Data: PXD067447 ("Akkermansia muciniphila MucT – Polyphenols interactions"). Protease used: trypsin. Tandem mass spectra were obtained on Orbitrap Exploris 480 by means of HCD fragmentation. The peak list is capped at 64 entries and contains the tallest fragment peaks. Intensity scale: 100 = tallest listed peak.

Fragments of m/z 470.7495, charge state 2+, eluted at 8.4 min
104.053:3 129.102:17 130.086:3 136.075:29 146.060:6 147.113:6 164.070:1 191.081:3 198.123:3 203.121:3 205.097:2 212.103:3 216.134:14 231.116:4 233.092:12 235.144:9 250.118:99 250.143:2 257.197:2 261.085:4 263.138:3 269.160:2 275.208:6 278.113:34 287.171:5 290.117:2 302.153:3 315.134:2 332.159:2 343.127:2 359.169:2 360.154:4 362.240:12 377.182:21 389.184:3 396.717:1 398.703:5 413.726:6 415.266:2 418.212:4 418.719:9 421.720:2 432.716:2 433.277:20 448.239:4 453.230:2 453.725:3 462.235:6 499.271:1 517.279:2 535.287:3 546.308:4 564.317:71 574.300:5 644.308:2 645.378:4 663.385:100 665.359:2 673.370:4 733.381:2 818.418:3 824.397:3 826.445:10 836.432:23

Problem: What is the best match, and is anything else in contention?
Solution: NYVMASKK [99%]

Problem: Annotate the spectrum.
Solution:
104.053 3 imm(M)
129.102 17 y1-H2O
130.086 3 y1-NH3
136.075 29 imm(Y)
146.060 6 unknown
147.113 6 y1
164.070 1 unknown
191.081 3 unknown
198.123 3 SK-H2O internal
203.121 3 VM-CO internal
205.097 2 unknown
212.103 3 unknown
216.134 14 SK internal
231.116 4 VM internal
233.092 12 unknown
235.144 9 YV-CO internal
250.118 99 a2
250.143 2 unknown
257.197 2 y2-H2O
261.085 4 b2-NH3
263.138 3 YV internal
269.160 2 ASK-H2O internal
275.208 6 y2
278.113 34 b2
287.171 5 ASK internal
290.117 2 MAS internal
302.153 3 VMA internal
315.134 2 unknown
332.159 2 unknown
343.127 2 unknown
359.169 2 b3-H2O
360.154 4 b3-NH3
362.240 12 y3
377.182 21 b3
389.184 3 b7-NH3++
396.717 1 unknown
398.703 5 unknown
413.726 6 y7++
415.266 2 y4-H2O
418.212 4 MASK internal
418.719 9 unknown
421.720 2 unknown
432.716 2 unknown
433.277 20 y4
448.239 4 unknown
453.230 2 unknown
453.725 3 unknown
462.235 6 prec-NH3++
499.271 1 unknown
517.279 2 unknown
535.287 3 unknown
546.308 4 y5-H2O
564.317 71 y5
574.300 5 unknown
644.308 2 unknown
645.378 4 y6-H2O
663.385 100 y6
665.359 2 unknown
673.370 4 unknown
733.381 2 unknown
818.418 3 unknown
824.397 3 unknown
826.445 10 y7
836.432 23 unknown

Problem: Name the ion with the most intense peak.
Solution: At m/z 663.385: y6, corresponding to the last 6 residues (VMASKK), charge 1+.